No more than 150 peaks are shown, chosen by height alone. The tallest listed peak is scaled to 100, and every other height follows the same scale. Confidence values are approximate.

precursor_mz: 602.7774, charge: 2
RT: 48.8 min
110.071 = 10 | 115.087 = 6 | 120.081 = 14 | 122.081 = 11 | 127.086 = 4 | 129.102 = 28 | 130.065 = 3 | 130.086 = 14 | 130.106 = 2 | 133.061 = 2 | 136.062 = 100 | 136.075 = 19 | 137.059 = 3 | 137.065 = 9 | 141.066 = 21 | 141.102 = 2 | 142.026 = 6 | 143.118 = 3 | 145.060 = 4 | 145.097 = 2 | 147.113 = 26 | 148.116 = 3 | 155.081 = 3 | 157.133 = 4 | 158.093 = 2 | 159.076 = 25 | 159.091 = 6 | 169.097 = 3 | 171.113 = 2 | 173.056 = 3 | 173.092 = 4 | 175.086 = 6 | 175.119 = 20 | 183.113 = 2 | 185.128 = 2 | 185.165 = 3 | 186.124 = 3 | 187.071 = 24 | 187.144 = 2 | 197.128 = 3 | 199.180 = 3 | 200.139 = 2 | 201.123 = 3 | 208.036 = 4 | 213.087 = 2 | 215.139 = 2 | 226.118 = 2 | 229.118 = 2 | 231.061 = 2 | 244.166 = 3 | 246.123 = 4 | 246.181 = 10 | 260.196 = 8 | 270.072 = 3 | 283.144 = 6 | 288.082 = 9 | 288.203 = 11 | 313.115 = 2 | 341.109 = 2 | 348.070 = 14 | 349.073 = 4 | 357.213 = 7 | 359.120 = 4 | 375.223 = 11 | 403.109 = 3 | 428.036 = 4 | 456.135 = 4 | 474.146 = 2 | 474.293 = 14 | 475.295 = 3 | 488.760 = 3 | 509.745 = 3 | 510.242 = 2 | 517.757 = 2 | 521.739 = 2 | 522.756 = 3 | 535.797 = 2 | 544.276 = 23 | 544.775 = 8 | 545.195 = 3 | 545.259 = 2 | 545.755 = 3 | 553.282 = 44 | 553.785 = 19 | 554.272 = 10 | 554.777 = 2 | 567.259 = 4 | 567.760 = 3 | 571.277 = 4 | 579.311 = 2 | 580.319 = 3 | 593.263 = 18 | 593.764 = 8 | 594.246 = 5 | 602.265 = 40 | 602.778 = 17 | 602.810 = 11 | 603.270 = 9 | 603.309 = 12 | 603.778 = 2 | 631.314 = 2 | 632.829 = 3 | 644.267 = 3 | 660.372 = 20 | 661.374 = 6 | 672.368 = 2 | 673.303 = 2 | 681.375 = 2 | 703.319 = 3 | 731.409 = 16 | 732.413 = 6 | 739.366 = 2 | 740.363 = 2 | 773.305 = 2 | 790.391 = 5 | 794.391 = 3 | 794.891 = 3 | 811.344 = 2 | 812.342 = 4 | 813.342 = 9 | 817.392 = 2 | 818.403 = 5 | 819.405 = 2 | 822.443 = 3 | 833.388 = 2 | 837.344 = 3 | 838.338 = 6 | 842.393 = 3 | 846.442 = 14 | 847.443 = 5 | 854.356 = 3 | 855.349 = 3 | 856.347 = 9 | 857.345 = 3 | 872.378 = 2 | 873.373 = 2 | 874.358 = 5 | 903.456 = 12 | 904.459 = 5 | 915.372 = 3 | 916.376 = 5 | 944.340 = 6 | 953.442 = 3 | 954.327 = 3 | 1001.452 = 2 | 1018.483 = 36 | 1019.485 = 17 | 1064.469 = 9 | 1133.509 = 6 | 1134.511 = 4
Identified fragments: 147.113 y1, 246.181 y2, 375.223 y3, 474.293 y4, 660.372 y5, 731.409 y6, 846.442 y7, 903.456 y8, 1018.483 y9, 509.745 y9(2+), 1133.509 y10, 567.259 y10(2+), 187.071 b2, 359.120 b4, 474.146 b5, 129.102 y1-H2O, 130.086 y1-NH3, 357.213 y3-H2O, 1001.452 y9-NH3, 341.109 b4-H2O, 456.135 b5-H2O, 159.076 a2, 602.778 precursor(2+), 288.082 internal DN(deam)G, 403.109 internal DN(deam)GD, 159.091 W immonium, 130.106 y1-H2O iso1, 148.116 y1 iso1, 475.295 y4 iso1, 510.242 y9(2+) iso1, 567.760 y10(2+) iso1, 661.374 y5 iso1, 732.413 y6 iso1, 847.443 y7 iso1, 904.459 y8 iso1, 1019.485 y9 iso1, 1134.511 y10 iso1
ID: ADN(deam)GDAWVEVK
How sure: confident, 99%
Error: -0.4 ppm | Explained intensity: 34% | From protein: Chaperone protein DnaK (dnaK, Q9HV43) | Location: 96-106 | Species: Pseudomonas aeruginosa | Order not shown by the fragments: none

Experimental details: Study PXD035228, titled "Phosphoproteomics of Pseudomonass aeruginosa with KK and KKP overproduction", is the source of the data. Sample source (organism): Pseudomonas aeruginosa PAO1. LB cultures with L-arabinose induction; urea lysis, trypsin digestion, reduction/alkylation, phosphopeptide enrichment; nano-LC (EASY-nLC 1000, 15 cm C18) with data-dependent MS/MS on Q Exactive Plus/HF; MaxQuant search. The sample: strain: PAO1; genotype: overexpression of pfkA-pfkB-pfpC (KKP) from pHERD20T; treatment: L-arabinose induction; medium: LB with ampicillin. Enzyme: trypsin. Fragmentation: HCD; instrument: Q Exactive HF.